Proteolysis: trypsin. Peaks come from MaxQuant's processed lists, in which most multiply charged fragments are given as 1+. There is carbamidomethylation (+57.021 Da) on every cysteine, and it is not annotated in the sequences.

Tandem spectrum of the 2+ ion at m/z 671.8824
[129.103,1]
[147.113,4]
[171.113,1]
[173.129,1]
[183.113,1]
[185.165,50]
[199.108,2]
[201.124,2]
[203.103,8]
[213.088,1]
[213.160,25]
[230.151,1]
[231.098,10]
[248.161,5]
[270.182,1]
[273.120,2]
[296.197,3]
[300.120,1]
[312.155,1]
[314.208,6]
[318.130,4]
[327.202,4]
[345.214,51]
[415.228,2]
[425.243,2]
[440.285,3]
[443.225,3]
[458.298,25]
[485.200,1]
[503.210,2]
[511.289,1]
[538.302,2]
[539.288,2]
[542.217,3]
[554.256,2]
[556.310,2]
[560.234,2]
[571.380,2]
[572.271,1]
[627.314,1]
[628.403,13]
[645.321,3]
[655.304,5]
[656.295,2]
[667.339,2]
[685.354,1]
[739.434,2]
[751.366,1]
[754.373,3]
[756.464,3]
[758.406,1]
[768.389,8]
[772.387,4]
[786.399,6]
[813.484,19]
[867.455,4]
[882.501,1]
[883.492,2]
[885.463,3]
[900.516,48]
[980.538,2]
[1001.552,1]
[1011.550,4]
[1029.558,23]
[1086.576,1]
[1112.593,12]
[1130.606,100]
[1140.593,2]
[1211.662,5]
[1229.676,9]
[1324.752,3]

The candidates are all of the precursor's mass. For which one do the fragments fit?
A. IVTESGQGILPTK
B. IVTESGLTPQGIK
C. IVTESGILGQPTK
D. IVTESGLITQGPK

IVTESGQGILPTK, option A.

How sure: confident
Peak annotations: y1-H2O = 129.103 | y1 = 147.113 | internal GI = 171.113 | internal VT-CO = 173.129 | internal VT-H2O = 183.113 | a2 = 185.165 | internal PT = 199.108 | internal VT = 201.124 | internal TE-CO = 203.103 | internal TE-H2O = 213.088 | b2 = 213.160 | y2-H2O = 230.151 | internal TE = 231.098 | y2 = 248.161 | internal SGQ = 273.120 | b3-H2O = 296.197 | internal TES-H2O = 300.120 | b3 = 314.208 | internal TES = 318.130 | y3-H2O = 327.202 | y3 = 345.214 | b4-H2O = 425.243 | y4-H2O = 440.285 | y4 = 458.298 | y5 = 571.380 | y6 = 628.403 | y7-NH3 = 739.434 | b8-H2O = 754.373 | y7 = 756.464 | b8 = 772.387 | y8 = 813.484 | b9-H2O = 867.455 | y9-H2O = 882.501 | y9-NH3 = 883.492 | b9 = 885.463 | y9 = 900.516 | b10-H2O = 980.538 | y10-H2O = 1011.550 | y10 = 1029.558 | y11-H2O = 1112.593 | y11 = 1130.606 | y12-H2O = 1211.662 | y12 = 1229.676